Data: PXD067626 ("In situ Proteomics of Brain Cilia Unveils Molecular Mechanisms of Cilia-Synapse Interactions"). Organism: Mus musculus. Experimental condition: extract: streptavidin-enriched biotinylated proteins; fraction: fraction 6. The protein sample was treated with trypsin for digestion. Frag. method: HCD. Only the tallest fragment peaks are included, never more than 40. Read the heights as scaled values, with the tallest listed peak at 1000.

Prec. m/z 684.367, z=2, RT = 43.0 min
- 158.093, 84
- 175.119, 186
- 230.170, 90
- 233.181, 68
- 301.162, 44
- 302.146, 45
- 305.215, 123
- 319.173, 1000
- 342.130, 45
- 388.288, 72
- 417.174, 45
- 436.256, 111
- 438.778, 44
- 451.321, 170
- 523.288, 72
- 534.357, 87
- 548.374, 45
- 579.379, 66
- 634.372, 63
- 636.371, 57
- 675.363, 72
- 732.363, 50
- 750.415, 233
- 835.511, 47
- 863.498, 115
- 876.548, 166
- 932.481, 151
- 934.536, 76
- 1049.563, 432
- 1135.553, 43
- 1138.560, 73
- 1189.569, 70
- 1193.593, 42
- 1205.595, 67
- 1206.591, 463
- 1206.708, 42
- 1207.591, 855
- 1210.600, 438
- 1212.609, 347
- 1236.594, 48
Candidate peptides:
#1 [TMTpro]-MSLNIADGSR (confidence 99%)
Modifications: a TMTpro tag on the N-terminus | Molecular formula: C50[13C]7H99N15[15N]2O19S | Theoretical neutral mass: 1366.7199 Da | Bond coverage: 8 of 9 | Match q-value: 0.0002 | Taxon: Mus musculus | Measured neutral mass: 1366.719 Da
Fragment ions:
- 319.173: y(3)
- 1049.563: b(7)
- 750.415: b(4)
- 175.119: y(1)
- 932.481: y(9)
- 305.215: cleaved tag
- 863.498: b(5)
- 436.256: b(1)
- 158.093: y(1)-NH3
- 934.536: b(6)
- 675.363: parent-H2O²⁺
- 523.288: b(2)
- 636.371: b(3)
- 732.363: y(7)
- 417.174: y(4)-NH3
- 302.146: y(3)-NH3
- 301.162: y(3)-H2O